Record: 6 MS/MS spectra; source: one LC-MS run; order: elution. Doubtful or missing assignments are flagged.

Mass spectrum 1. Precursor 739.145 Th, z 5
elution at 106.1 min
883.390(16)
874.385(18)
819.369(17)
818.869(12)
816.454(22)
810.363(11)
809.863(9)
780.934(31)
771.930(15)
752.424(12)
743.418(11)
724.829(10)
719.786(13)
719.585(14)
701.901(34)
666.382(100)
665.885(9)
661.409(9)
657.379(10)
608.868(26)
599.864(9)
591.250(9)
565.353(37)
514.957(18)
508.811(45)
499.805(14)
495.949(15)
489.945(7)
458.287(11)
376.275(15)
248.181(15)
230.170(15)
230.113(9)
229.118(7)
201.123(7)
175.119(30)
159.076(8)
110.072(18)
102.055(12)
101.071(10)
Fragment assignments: 666.382 (b9++) | 508.811 (b6++) | 565.353 (b7++) | 701.901 (b10++) | 175.119 (y1) | 608.868 (b8++) | 230.170 (cleaved tag) | 771.930 (b12-H3PO4++) | 499.805 (b6-H2O++) | 102.055 (imm. E) | 458.287 (b5++) | 743.418 (b11-H3PO4++) | 101.071 (imm. Q) | 657.379 (b9-H2O++) | 230.113 (int. GAT) | 599.864 (b8-H2O++) | 229.118 (int. VE) | 201.123 (int. LS)
Likeliest peptide: (+229.16)-K(+229.16)AEGATLSN(+0.98)AT(+79.97)GAVES(+79.97)TSQAGDRGSVSSYDR
Chance of being right: 0.40

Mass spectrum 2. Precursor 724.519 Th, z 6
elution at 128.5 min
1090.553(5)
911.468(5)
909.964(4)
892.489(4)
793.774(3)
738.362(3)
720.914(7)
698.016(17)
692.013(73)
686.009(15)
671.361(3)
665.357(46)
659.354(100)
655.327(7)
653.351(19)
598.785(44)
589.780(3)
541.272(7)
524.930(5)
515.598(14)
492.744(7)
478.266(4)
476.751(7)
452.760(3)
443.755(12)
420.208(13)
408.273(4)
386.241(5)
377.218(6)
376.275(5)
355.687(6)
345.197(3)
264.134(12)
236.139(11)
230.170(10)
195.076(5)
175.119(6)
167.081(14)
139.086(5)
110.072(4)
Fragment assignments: 598.785 (b8++) | 420.208 (b5++) | 230.170 (cleaved tag) | 655.327 (b9++) | 541.272 (b7++) | 476.751 (b6++) | 720.914 (y8++) | 355.687 (b4++) | 376.275 (y1) | 110.072 (imm. H) | 738.362 (b11-H3PO4++) | 589.780 (b8-H2O++)
Likeliest peptide: (+229.16)-EVHDELEDLPS(+79.97)PPPPLS(+79.97)PPPTTS(+79.97)PHK(+229.16)QTEDK(+229.16)
Chance of being right: 0.50
Competing matches: (+229.16)-EVHDELEDLPS(+79.97)PPPPLS(+79.97)PPPT(+79.97)TSPHK(+229.16)QTEDK(+229.16) [0.05]; (+229.16)-EVHDELEDLPS(+79.97)PPPPLS(+79.97)PPPTT(+79.97)SPHK(+229.16)QTEDK(+229.16) [0.05]; (+229.16)-EVHDELEDLPS(+79.97)PPPPLSPPPT(+79.97)TS(+79.97)PHK(+229.16)QTEDK(+229.16) [0.05]
Positional isomers that this scan does not fully resolve.

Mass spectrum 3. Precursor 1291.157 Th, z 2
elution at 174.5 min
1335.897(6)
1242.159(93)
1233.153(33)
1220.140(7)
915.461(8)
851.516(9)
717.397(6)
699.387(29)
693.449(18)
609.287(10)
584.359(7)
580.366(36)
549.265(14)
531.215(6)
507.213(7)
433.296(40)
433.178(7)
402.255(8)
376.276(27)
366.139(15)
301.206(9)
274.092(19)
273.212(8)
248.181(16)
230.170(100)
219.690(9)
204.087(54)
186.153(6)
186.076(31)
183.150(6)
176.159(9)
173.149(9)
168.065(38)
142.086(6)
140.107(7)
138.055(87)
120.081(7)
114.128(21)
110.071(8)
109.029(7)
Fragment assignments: 230.170 (cleaved tag) | 433.296 (y2) | 580.366 (y3) | 699.387 (b5-H2O) | 376.276 (y1) | 693.449 (y4) | 301.206 (b1) | 851.516 (y6) | 402.255 (b2) | 915.461 (b7-H3PO4) | 273.212 (a1) | 120.081 (imm. F) | 584.359 (b4-H2O) | 717.397 (b5)
Likeliest peptide: (+229.16)-ATLSDS(+79.97)EIETNSATSAIFGK(+229.16) at M+1
Chance of being right: 0.55
Competing matches: (+229.16)-ATLS(+79.97)DSEIETNSATSAIFGK(+229.16) at M+1 [0.10]; (+229.16)-ATLSDSEIETNSAT(+79.97)SAIFGK(+229.16) at M+1 [0.05]; (+229.16)-ATLSDSEIETNS(+79.97)ATSAIFGK(+229.16) at M+1 [0.05]
Positional isomers that this scan does not fully resolve.

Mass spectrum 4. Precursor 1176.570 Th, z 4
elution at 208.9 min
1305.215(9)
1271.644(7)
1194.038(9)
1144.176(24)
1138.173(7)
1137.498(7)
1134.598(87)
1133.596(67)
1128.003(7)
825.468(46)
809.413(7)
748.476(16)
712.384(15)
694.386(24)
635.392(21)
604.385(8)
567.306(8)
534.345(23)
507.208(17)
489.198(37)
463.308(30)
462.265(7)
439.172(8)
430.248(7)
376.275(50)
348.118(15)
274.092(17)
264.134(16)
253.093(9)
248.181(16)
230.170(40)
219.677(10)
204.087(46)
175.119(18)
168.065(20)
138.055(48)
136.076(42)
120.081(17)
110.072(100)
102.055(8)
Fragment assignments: 376.275 (y1) | 825.468 (b6) | 230.170 (cleaved tag) | 463.308 (y2) | 534.345 (y3) | 635.392 (y4) | 748.476 (y5) | 712.384 (b5) | 102.055 (imm. E)
Likeliest peptide: (+229.16)-DQPAALPLAEETAN(+0.98)LPPS(+79.97)PPPS(+79.97)PASEQTATVEEDLLTASK(+229.16) at M+1
Chance of being right: 0.20
Competing matches: (+229.16)-DQPAALPLAEETANLPPS(+79.97)PPPS(+79.97)PASEQTATVEEDLLTASK(+229.16) at M+2 [0.10]
A deamidated peptide is hard to tell from a heavier isotope of the unmodified one.

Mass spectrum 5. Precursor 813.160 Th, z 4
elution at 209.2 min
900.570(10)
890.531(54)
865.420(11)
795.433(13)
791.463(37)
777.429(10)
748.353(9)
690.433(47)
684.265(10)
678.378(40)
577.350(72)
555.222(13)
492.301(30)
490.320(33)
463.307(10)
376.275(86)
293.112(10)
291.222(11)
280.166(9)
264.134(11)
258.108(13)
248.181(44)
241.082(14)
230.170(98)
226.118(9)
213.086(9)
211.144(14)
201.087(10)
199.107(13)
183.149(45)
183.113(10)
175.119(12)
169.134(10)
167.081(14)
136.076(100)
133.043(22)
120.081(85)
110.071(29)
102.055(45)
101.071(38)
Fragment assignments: 136.076 (imm. Y) | 230.170 (cleaved tag) | 376.275 (y1) | 577.350 (y3) | 890.531 (b5) | 690.433 (y4) | 102.055 (imm. E) | 183.149 (int. PL-CO) | 678.378 (b3) | 101.071 (imm. Q) | 791.463 (b4) | 490.320 (y2) | 492.301 (b2) | 133.043 (imm. C(cam)) | 211.144 (int. PL) | 258.108 (int. EQ) | 900.570 (y6) | 226.118 (int. QP)
Likeliest peptide: (+229.16)-YVWLVY(+79.97)EQEQPLSC(+57.02)DEPILSNK(+229.16) at M+1
Chance of being right: 0.65
Competing matches: (+229.16)-YVWLVYEQEQPLS(+79.97)C(+57.02)DEPILSNK(+229.16) at M+1 [0.20]
Positional isomers that this scan does not fully resolve.

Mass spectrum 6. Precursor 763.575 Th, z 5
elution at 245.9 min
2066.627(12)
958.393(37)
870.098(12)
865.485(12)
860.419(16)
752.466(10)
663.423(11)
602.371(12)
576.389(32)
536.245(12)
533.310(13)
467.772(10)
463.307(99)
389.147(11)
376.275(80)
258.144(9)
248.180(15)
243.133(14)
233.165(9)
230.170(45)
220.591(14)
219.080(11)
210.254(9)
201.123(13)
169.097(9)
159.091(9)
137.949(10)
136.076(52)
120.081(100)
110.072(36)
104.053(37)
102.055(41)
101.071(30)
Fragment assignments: 120.081 (imm. F) | 463.307 (y2) | 376.275 (y1) | 230.170 (cleaved tag) | 102.055 (imm. E) | 104.053 (imm. M) | 958.393 (b6) | 576.389 (y3) | 860.419 (b6-H3PO4) | 243.133 (int. EL) | 201.123 (int. SI) | 533.310 (b3) | 865.485 (y6) | 663.423 (y4) | 169.097 (int. PA) | 258.144 (int. SGI)
Likeliest peptide: (+229.16)-TTTS(+79.97)EELEDMLESGNPAIFASGIIMDSSISK(+229.16) at M+2
Chance of being right: 0.45
Competing matches: (+229.16)-TTTS(+79.97)EELEDMLESGN(+0.98)PAIFASGIIMDSSISK(+229.16) at M+1 [0.10]
A deamidated peptide is hard to tell from a heavier isotope of the unmodified one.

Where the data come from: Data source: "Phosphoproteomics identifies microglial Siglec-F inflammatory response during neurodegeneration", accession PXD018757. The sample originates from Mus musculus. Proteins were digested with trypsin. Precursor fragmentation: HCD.